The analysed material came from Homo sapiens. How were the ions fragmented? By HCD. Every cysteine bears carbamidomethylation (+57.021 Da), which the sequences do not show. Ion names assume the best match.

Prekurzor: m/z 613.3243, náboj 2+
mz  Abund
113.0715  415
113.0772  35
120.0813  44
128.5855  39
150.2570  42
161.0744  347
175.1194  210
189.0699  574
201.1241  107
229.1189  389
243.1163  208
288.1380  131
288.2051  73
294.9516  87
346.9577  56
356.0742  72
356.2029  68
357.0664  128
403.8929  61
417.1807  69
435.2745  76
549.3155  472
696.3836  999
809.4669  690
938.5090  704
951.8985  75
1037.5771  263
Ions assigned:
  175.1194 y1
  288.2051 y2
  435.2745 y3
  549.3155 y4
  696.3836 y5
  809.4669 y6
  938.5090 y7
  1037.5771 y8
  189.0699 b2
  288.1380 b3
  417.1807 b4
  161.0744 a2
  201.1241 internal-VE-CO
  229.1189 internal-VE
  120.0813 F immonium
Leading candidate: GMVELFNFIR
Estimated confidence: 99%
Modified residues: none
Theoretical neutral mass: 1224.6325 Da
Precursor error: +1.2 ppm
Share of listed intensity explained: 80%
Backbone bonds with an ion: 8 of 9
Protein: Pyridoxal phosphate phosphatase PHOSPHO2 (PHOSPHO2, Q8TCD6)
Residues: 77-86
Taxon: Homo sapiens
Neutral mass: 1224.634 Da
Stretches of unproven order: G1-M2